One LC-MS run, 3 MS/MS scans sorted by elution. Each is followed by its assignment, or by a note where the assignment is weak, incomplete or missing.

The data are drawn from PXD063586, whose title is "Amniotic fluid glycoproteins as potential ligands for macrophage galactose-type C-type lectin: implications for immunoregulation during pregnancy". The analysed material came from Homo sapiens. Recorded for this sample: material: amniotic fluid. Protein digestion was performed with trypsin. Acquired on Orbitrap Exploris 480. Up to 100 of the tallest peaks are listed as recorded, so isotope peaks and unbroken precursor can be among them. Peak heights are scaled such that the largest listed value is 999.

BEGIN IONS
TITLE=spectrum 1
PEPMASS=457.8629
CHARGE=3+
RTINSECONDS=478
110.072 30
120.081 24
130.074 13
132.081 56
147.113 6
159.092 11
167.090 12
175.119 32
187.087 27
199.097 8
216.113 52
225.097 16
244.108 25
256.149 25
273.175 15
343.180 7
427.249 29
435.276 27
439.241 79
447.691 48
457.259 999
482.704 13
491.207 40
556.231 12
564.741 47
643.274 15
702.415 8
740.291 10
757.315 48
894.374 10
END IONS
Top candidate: GWFSHNC[+57.0215]NH[+57.0215]R (prob. 75%)
Assigned peaks:
216.11,a2
447.69,y6(2+)
757.32,y5
564.74,y8(2+)
491.21,y7(2+)
175.12,y1
110.07,imm H
244.11,b2
120.08,imm F
225.10,SH internal
643.27,y4
556.23,y8-NH3(2+)
159.09,imm W
894.37,y6
740.29,y5-NH3

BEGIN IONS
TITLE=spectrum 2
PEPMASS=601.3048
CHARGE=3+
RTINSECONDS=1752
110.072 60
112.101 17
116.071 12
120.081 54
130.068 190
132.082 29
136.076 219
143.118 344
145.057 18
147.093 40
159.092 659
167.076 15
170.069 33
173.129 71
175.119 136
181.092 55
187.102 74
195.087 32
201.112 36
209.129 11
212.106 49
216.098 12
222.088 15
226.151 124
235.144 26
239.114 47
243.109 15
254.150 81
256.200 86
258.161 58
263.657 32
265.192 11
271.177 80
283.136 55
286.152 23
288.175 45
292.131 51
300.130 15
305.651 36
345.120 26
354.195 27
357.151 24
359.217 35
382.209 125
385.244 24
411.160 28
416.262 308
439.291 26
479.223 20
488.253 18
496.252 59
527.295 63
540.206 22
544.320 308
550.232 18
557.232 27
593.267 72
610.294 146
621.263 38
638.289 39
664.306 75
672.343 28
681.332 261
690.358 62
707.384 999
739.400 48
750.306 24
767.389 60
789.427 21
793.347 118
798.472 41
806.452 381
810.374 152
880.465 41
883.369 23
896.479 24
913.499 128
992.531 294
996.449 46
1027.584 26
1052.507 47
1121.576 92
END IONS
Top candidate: [+26.0157]-NLQNNAEWVYQGAIR (prob. 85%)
PTMs: an acetaldehyde adduct on the N-terminus
Calculated monoisotopic mass: 1800.8907 Da
Cleavages seen: 11 of 14
Source protein: Apolipoprotein B-100 (APOB, P04114)
Organism: Homo sapiens
Assigned peaks:
707.38,y6
159.09,imm W
806.45,y7
544.32,y5
416.26,y4
992.53,y8
681.33,b6
136.08,imm Y
810.37,b7
610.29,b5
175.12,y1
382.21,b3
793.35,b7-NH3
1121.58,y9
254.15,b2
271.18,y2-NH3
664.31,b6-NH3
593.27,b5-NH3
527.30,y5-NH3
690.36,y6-NH3
496.25,b4
292.13,YQ internal
996.45,b8
354.20,y6(2+)
357.15,QNN internal
789.43,y7-NH3
479.22,b4-NH3
488.25,y8-NH3(2+)
300.13,NNA internal
243.11,QN internal

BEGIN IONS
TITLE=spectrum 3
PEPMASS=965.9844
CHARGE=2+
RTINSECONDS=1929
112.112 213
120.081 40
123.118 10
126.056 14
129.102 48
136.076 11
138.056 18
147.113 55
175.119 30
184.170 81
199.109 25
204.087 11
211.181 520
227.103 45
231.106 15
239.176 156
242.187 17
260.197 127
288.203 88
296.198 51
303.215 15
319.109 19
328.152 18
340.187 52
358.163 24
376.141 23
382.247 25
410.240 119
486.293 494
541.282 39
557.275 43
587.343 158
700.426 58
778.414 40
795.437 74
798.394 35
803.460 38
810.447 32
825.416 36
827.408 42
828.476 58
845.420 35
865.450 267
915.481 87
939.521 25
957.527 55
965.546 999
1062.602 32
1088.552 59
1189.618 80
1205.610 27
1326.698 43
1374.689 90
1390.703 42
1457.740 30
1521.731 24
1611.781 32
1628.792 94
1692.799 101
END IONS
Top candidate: [+26.0157]-VIGNM[+15.9949]GQTMEQLTPELK (prob. 75%); alternatively [+26.0157]-VIGNMGQTM[+15.9949]EQLTPELK (prob. 10%)
Positional isomers that this scan does not fully resolve.
Source protein: Apolipoprotein B-100 (APOB, P04114)
Organism: Homo sapiens
Assigned peaks under the best match:
211.18,a2
486.29,y4
587.34,y5
239.18,b2
260.20,y2
410.24,b4
1692.80,y15
1628.79,y15-CH4SO
1374.69,y12
1189.62,y10
828.48,y7
700.43,y6
147.11,y1
957.53,y8
340.19,PEL internal
296.20,b3
129.10,y1-H2O
227.10,PE internal
557.28,b5
1457.74,y13-CH4SO
939.52,y8-H2O
199.11,TP internal
382.25,a4
1521.73,y13
319.11,GNM[+15.9949] internal
328.15,TPE internal
242.19,y2-H2O